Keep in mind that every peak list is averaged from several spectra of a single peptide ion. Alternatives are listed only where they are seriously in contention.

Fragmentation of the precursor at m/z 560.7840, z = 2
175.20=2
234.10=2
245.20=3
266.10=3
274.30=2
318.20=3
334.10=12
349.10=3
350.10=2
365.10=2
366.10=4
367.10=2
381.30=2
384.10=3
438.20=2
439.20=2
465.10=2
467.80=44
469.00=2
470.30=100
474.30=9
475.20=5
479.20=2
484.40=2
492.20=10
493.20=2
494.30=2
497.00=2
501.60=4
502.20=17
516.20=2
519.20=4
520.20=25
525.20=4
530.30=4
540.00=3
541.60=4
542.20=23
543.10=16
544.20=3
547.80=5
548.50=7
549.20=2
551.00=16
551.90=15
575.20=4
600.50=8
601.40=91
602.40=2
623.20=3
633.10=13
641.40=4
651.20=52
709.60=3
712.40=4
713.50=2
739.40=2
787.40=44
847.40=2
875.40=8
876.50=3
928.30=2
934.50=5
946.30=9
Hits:
1. ADFWMPVVR	0.99
Formula: C53H77N13O12S
Calculated mass: 1119.5535 Da
Matched intensity: 68%
Stretches of unproven order: P6-V7
Ion assignments:
m/z 175.20: y1
m/z 274.30: y2
m/z 470.30: y4
m/z 601.40: y5
m/z 787.40: y6
m/z 934.50: y7
m/z 467.80: y7 2+
m/z 525.20: y8 2+
m/z 334.10: b3
m/z 520.20: b4
m/z 651.20: b5
m/z 847.40: b7
m/z 946.30: b8
m/z 502.20: b4-H2O
m/z 633.10: b5-H2O
m/z 492.20: a4
m/z 623.20: a5
m/z 602.40: y5 M+1

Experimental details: The biological material was derived from Rattus norvegicus. Fragmentation was carried out by CID. Fragment masses are of low resolution, good to about 0.5 m/z.